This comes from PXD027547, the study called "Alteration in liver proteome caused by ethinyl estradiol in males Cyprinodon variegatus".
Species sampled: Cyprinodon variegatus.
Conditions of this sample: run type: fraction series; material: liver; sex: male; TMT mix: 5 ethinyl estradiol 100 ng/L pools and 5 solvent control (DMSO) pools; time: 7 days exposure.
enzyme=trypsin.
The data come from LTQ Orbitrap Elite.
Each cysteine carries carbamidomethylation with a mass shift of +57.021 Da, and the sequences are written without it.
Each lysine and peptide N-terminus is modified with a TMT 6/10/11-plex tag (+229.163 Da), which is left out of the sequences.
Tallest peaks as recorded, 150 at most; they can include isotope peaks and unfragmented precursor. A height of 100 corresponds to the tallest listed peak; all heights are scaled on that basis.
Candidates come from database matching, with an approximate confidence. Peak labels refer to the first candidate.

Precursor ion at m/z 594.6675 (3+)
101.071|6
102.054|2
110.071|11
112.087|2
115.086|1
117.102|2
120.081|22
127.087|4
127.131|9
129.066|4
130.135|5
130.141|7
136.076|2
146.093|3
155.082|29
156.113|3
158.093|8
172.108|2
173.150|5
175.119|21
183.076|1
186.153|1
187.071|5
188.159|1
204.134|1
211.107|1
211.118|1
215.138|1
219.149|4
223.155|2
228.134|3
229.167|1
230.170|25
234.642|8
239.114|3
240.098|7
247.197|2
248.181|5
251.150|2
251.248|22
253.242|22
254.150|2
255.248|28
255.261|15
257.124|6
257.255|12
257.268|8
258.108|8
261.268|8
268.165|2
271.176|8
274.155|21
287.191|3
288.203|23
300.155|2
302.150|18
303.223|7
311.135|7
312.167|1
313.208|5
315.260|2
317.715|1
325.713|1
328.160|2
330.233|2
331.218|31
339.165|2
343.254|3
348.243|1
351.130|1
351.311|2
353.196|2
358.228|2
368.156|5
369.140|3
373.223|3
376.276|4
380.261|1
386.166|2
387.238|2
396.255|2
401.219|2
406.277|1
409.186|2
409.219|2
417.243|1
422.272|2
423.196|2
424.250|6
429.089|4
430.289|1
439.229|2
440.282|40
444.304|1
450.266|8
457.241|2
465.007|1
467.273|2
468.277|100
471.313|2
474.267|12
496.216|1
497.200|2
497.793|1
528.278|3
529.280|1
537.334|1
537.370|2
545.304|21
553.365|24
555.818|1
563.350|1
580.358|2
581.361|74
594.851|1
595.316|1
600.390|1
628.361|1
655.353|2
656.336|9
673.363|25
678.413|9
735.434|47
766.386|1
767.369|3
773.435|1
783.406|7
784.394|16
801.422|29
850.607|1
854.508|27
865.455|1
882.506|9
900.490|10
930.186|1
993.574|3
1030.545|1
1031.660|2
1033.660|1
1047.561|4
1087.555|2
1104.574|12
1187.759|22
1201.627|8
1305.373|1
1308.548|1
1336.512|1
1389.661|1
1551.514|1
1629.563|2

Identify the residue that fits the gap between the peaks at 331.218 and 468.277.
Gap 137.059: histidine (H), residue mass 137.059.

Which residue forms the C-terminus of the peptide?
It is arginine (R).

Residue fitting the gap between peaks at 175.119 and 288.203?
A gap of 113.084 fits leucine or isoleucine (L/I), residue mass 113.084.

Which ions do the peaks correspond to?
175.119 y1 +R, 288.203 y2 +L, 417.243 y3 +E, 474.267 y4 +G, 545.304 y5 +A, 673.363 y6 +Q, 801.422 y7 +Q, 900.490 y8 +V, 1047.561 y9 +F, 1104.574 y10 +G, 1201.627 y11 +P, 331.218 b1 +T, 468.277 b2 +H, 234.642 b2++, 581.361 b3 +L, 678.413 b4 +P, 735.434 b5 +G, 882.506 b6 +F, 158.093 y1-NH3, 271.176 y2-NH3, 457.241 y4-NH3, 528.278 y5-NH3, 655.353 y6-H2O, 656.336 y6-NH3, 783.406 y7-H2O, 784.394 y7-NH3, 1087.555 y10-NH3, 450.266 b2-H2O, 563.350 b3-H2O, 303.223 a1, 440.282 a2, 553.365 a3, 854.508 a6, 127.087 internal-PG-CO, 129.066 internal-AG, 155.082 internal-PG, 187.071 internal-GE, 223.155 internal-HL-CO, 228.134 internal-VQ, 240.098 internal-AGE-H2O, 251.150 internal-HL, 257.124 internal-QQ, 258.108 internal-AGE, 268.165 internal-LPG, 300.155 internal-GEL, 302.150 internal-PGF, 328.160 internal-QQA, 386.166 internal-QAGE, 401.219 internal-PGFV, 529.280 internal-PGFVQ, 101.071 Q immonium, 102.054 E immonium, 110.071 H immonium, 112.087 R-NH3 immonium, 120.081 F immonium, 230.170 whole tag, 127.131 tag reporter, 130.135 tag reporter, 130.141 tag reporter

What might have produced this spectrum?
THLPGFVQQAGELR (prob. 0.99)

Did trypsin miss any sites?
It has none.